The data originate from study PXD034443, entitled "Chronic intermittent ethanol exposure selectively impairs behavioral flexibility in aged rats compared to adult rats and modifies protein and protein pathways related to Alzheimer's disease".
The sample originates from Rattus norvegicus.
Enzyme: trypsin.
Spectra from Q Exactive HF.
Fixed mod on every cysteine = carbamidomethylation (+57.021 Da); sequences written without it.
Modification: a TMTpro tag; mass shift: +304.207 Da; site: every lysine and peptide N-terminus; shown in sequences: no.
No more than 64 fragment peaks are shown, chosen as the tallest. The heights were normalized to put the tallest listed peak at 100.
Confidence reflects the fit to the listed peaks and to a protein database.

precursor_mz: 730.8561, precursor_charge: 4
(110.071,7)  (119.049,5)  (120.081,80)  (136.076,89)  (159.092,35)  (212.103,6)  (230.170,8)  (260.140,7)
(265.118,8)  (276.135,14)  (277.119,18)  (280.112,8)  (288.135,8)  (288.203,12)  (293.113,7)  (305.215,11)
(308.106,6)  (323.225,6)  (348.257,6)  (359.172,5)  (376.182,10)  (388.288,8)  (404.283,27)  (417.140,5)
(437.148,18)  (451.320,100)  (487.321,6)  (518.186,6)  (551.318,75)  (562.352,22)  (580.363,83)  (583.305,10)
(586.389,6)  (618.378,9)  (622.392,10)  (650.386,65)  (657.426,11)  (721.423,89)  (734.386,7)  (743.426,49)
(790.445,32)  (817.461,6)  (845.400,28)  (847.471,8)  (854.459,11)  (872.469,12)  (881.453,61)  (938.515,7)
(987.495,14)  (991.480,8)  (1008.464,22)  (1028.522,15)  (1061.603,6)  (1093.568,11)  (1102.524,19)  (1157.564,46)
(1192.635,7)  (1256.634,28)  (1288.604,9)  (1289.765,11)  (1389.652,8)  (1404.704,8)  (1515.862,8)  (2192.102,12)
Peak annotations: 451.32 y1 +K; 580.36 y2 +E; 743.43 y3 +Y; 872.47 y4 +E; 987.50 y5 +D; 1102.52 y6 +D; 1288.60 y7 +W; 1389.65 y8 +T; 404.28 b1 +V; 551.32 b2 +M[Oxidation]; 650.39 b3 +V; 721.42 b4 +A; 881.45 b5 +C; 1028.52 b6 +F; 1157.56 b7 +E; 1256.63 b8 +V; 562.35 y2-H2O; 854.46 y4-H2O; 487.32 b2-CH4SO; 586.39 b3-CH4SO; 657.43 b4-CH4SO; 817.46 b5-CH4SO; 1093.57 b7-CH4SO; 1192.64 b8-CH4SO; 622.39 a3; 260.14 int TW-CO; 265.12 int EY-CO; 276.14 int FQ; 277.12 int FE; 280.11 int CF-CO; 288.14 int TW; 293.11 int EY; 308.11 int CF; 417.14 int WDD; 437.15 int CFE; 518.19 int TWDD; 120.08 F immonium; 136.08 Y immonium; 159.09 W immonium; 305.22 cleaved tag
Call: VM[Oxidation]VACFEVFQTWDDEYEK
Reliability: very strong, 99%
Next best: -
Modifications: oxidation on M2
Mass error: -0.1 ppm
Share of listed intensity explained: 82%
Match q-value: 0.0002
Observed mass: 2919.395 Da
Order taken from the database: F9-Q10